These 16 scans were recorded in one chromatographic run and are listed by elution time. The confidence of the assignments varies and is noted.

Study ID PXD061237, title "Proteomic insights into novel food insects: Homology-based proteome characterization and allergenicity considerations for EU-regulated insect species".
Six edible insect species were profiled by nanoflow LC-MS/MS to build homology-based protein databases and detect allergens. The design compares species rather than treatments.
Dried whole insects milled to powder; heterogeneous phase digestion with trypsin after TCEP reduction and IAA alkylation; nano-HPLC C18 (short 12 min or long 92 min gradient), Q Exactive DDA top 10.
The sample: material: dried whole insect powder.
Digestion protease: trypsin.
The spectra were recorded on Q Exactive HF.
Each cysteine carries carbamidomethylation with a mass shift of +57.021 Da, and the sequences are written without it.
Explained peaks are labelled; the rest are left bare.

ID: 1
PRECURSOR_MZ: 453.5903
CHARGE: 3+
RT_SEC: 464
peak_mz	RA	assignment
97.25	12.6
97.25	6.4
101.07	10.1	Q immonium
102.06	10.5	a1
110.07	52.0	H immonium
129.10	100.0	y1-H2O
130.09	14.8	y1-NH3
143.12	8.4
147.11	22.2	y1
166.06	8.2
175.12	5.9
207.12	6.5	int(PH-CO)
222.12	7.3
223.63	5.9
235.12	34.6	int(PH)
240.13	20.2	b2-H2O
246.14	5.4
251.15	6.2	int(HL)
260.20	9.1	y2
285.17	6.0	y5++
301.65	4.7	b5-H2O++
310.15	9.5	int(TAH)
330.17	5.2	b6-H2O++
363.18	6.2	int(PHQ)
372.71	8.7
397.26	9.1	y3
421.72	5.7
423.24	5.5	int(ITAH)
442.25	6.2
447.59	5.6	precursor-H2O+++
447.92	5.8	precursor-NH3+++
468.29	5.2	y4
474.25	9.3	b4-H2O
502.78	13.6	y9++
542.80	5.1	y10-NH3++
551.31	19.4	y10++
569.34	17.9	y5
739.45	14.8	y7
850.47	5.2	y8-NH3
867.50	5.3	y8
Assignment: EKPHQGITAHLK 99%
Modifications: none
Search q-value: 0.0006
From protein: Apolipophorins (Q9U943)

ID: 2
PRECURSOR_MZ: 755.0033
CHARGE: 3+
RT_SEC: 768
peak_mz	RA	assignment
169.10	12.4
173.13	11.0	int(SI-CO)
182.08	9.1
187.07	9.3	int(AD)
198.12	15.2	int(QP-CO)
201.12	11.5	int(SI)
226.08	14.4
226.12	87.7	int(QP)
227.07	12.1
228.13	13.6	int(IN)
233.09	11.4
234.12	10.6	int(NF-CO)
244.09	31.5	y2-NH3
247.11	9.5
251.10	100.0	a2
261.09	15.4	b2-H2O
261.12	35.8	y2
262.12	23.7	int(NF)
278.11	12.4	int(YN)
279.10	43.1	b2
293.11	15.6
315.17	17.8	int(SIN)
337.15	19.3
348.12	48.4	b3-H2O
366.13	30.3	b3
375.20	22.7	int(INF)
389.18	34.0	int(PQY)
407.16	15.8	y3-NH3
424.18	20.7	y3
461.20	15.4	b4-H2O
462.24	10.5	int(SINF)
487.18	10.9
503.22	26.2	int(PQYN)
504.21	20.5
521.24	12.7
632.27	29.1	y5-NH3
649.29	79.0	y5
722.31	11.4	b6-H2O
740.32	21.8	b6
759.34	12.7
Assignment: DYSINFIADENGFQPQYNQ 90%
Modifications: none
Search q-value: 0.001
From protein: Endocuticle structural glycoprotein Abd-6 (Abd-6, A0A222NTA4)

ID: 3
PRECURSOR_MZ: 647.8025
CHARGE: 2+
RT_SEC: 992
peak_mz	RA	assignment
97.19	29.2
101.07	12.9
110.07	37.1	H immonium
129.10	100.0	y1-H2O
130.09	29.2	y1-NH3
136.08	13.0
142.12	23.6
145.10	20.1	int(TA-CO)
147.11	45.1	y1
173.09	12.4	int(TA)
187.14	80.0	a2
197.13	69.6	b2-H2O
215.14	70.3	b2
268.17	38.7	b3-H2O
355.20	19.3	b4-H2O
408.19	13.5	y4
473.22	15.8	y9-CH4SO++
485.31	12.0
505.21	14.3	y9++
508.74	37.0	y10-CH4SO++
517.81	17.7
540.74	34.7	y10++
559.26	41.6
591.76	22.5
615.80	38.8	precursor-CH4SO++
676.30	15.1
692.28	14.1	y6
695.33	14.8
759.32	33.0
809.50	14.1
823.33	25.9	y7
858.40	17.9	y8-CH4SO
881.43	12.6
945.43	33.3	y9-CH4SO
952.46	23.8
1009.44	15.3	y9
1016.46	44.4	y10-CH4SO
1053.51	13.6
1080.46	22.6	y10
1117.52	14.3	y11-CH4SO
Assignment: ITASVMHM[+15.9949]GGM[+15.9949]K 45%; or ITASVM[+15.9949]HMGGM[+15.9949]K 45%; or ITASVM[+15.9949]HM[+15.9949]GGMK 5%
From protein: Myosin heavy chain isoform L (Mhc, A0A1B1NJ80)

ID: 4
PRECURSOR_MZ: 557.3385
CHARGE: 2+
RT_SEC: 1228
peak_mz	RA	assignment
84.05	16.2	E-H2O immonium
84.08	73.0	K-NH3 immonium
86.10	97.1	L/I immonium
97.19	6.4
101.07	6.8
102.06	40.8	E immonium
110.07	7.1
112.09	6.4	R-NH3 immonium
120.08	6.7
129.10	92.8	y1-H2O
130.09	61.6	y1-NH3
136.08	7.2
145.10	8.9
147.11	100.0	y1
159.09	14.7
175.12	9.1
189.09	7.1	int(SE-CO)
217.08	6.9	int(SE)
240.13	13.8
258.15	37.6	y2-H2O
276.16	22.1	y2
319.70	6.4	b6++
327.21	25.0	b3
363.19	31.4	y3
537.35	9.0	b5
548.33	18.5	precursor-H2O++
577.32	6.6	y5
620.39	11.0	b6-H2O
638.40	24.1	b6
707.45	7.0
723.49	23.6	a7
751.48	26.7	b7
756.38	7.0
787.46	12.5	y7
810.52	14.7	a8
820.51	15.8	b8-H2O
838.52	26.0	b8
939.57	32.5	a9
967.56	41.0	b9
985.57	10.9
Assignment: LGRPLTLSEK 99%
Modifications: none
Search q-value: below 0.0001
From protein: Aconitate hydratase, mitochondrial (HERILL_LOCUS3096, A0A7R8UG22)

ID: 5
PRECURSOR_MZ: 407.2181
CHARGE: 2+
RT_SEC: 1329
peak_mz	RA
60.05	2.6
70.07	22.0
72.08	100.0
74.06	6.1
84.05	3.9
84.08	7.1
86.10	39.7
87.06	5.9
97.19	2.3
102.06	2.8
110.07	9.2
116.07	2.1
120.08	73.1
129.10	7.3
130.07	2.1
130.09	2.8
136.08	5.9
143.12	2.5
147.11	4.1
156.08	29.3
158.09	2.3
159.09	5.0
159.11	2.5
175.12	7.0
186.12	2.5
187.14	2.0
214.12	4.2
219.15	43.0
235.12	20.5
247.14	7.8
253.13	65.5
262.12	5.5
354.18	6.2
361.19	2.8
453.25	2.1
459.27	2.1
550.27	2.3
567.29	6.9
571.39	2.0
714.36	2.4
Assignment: unknown

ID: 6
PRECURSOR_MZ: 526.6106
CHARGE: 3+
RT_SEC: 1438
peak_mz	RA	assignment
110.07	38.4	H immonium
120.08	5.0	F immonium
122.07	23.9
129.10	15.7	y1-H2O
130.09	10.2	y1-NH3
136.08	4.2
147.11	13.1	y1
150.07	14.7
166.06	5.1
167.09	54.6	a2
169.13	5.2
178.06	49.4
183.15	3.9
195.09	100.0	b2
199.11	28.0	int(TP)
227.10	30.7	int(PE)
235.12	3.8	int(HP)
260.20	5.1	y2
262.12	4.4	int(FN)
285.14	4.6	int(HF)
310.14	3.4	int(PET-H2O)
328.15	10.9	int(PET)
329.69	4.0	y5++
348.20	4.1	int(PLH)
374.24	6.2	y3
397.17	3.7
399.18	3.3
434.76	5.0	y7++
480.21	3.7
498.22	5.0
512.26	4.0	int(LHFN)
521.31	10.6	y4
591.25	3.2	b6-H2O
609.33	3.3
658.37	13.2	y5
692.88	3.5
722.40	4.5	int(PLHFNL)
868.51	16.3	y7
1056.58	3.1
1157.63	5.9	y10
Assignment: GHPETSTPLHFNLK 99%
Modifications: none
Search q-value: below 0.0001
From protein: Apolipophorins (Q9U943)

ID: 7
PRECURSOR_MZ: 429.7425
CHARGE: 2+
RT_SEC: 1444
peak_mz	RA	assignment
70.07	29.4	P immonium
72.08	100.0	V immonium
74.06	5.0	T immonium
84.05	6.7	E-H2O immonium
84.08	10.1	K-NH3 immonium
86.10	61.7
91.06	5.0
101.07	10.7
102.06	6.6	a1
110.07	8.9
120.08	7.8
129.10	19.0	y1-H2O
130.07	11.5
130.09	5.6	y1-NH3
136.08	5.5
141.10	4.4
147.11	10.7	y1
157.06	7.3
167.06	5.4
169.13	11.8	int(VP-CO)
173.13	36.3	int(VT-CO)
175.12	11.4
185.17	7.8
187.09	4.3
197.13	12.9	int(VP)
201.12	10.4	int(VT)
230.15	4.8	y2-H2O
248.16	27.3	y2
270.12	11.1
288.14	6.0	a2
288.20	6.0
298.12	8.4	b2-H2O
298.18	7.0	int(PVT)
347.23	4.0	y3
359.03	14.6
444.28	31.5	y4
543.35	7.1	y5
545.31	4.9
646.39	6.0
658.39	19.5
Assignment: EWVPVTK 95%
Modifications: none
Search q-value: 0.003
From protein: Small ribosomal subunit protein uS5 (HERILL_LOCUS12971, A0A7R8V1P3)

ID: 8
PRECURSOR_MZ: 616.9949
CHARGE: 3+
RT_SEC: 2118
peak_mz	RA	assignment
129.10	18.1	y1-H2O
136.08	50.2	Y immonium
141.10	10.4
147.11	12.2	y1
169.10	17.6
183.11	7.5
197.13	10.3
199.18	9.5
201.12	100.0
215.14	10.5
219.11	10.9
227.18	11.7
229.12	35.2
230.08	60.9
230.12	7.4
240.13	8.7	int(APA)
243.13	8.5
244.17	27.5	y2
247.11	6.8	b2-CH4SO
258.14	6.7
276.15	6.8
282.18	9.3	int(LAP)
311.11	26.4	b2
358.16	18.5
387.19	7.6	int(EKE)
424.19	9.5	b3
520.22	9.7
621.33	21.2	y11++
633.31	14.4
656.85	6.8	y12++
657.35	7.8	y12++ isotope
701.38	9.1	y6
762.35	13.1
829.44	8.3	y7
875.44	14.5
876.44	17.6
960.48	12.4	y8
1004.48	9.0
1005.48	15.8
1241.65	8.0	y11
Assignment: YM[+15.9949]ILAPAIMQAEKEPK 99%
Modifications: oxidation on M2
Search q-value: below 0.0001
From protein: Myosin heavy chain isoform F (Mhc, A0A1B1NJ54)

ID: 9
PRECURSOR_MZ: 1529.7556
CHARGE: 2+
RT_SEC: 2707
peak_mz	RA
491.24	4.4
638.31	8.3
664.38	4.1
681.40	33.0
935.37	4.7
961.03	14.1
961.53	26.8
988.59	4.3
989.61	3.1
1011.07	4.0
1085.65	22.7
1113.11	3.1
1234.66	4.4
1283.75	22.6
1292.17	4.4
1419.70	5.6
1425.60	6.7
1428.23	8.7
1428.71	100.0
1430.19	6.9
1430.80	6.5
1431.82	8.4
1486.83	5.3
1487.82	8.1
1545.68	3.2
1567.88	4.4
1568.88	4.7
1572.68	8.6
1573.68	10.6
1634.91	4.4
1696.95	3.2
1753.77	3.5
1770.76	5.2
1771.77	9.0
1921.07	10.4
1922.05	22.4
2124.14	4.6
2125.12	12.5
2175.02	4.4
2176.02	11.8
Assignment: unassigned

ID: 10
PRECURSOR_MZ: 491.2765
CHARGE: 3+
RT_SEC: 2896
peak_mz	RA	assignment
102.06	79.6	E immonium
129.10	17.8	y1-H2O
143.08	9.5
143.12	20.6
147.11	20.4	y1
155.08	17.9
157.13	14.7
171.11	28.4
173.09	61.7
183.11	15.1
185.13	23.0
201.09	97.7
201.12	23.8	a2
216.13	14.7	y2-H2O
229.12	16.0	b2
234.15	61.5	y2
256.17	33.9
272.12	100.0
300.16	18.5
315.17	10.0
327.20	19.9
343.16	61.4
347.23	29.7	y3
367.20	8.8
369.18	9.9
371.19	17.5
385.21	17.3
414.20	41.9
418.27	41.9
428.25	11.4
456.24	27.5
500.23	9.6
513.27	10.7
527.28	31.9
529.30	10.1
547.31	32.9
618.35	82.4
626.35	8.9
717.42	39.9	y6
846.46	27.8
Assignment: IDELQRQLELSK 80%; or other 20%

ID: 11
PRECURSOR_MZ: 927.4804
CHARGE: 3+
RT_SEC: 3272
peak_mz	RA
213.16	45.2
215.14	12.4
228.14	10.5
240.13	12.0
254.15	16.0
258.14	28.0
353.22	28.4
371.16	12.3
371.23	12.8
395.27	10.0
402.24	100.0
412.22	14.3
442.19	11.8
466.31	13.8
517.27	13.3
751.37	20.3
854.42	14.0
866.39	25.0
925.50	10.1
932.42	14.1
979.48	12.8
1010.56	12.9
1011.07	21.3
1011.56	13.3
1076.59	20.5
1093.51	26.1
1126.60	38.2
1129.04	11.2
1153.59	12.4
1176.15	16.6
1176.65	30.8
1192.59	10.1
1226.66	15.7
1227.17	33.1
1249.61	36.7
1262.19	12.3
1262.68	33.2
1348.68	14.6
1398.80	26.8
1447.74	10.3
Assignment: not identified

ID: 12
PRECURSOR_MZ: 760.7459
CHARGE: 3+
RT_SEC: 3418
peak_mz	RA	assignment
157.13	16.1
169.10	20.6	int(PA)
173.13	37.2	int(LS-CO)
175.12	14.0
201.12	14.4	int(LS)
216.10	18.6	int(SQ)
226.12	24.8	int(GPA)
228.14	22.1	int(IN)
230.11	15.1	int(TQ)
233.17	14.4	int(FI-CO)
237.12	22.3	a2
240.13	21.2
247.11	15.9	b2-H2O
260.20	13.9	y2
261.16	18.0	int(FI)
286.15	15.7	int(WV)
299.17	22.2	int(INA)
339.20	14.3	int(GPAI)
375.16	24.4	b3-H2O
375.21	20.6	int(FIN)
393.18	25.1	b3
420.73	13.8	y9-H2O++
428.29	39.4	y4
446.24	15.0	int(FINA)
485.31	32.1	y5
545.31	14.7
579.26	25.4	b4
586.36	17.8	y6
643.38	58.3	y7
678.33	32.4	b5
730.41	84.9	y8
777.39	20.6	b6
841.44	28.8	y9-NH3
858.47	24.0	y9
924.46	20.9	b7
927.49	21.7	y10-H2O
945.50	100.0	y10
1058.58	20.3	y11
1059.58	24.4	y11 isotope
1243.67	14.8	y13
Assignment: YTQWVVFINALSQSGTGPAIK 99%
Modifications: none
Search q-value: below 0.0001
From protein: Vitellogenin B (A0A4Y5R7W2)

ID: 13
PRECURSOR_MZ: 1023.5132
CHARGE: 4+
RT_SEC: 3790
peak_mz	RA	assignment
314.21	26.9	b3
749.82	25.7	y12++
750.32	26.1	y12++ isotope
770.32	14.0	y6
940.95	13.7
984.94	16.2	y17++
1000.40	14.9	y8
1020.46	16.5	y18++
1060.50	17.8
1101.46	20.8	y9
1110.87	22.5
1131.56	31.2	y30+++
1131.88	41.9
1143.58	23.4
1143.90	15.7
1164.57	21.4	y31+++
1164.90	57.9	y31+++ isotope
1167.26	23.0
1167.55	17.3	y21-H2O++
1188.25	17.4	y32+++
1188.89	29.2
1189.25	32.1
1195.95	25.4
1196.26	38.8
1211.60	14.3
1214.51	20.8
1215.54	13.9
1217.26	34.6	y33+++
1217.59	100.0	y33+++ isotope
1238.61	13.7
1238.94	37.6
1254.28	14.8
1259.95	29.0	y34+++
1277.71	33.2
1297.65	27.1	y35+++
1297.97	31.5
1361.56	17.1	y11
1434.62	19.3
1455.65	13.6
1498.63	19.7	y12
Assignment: SIIQSAVTLLRPEDSELAQAAQSAIHM[+15.9949]LTTEEYGMDR 90%
Modifications: oxidation on M27
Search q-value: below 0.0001
From protein: Vitellogenin A (VgA, A0A1L5LBJ0)

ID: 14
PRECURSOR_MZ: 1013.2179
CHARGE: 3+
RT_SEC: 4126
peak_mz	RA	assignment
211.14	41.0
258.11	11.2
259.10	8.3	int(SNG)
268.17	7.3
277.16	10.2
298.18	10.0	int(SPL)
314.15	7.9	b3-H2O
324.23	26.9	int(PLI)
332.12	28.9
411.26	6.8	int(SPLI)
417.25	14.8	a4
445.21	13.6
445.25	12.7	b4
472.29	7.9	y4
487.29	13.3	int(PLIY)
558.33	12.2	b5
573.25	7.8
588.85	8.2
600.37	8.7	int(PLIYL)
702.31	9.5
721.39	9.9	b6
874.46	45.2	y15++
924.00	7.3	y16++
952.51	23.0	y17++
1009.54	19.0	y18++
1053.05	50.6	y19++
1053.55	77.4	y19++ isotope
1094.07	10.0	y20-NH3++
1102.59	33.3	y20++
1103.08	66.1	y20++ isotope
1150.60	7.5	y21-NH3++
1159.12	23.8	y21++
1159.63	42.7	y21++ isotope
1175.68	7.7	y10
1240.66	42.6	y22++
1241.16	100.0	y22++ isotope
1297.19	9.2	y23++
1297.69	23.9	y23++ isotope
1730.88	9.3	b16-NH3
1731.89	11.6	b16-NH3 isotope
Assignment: FSPLIYLVSNGVPCLSDLLASYRPSLR 90%
Modifications: only the fixed ones
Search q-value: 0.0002
From protein: Apolipophorins (Q9U943)

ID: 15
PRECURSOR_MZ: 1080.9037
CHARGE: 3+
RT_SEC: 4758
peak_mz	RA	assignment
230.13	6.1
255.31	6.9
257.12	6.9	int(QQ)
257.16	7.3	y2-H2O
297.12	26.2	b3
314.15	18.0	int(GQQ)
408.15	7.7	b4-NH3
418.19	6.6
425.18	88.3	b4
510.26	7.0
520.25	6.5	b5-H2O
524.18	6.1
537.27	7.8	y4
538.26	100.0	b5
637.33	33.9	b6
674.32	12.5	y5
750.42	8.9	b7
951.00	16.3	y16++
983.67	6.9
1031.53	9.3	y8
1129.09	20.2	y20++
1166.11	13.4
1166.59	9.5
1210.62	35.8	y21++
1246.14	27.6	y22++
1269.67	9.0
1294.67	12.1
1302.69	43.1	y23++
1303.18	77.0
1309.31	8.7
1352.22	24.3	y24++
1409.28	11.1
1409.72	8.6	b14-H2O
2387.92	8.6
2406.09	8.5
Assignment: [-17.0265]-QGQQLVLAYGLADSVRVEIADLIMHFDQK 90%
Modifications: cyclisation to pyroglutamate on the N-terminus
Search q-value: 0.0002
From protein: Vitellogenin B (A0A4Y5R7W2)

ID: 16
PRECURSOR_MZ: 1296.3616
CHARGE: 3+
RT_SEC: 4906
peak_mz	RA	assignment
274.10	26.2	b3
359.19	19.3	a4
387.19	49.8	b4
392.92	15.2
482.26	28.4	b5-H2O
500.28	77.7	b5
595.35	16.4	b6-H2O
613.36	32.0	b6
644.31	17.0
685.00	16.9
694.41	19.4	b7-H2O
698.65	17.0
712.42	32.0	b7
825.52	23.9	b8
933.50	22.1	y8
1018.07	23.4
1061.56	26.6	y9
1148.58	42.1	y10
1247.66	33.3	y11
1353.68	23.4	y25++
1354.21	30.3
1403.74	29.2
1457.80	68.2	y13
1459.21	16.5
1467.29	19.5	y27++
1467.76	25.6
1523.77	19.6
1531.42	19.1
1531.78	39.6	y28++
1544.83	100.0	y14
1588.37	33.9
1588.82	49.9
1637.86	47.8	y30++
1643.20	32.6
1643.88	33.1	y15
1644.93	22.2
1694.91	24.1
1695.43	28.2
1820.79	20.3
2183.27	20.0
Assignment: SADILIVLEQVTGNAETVKDFVSPIVSQLTQELSSR 90%
Modifications: none
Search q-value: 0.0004
From protein: Apolipophorins (Q9U943)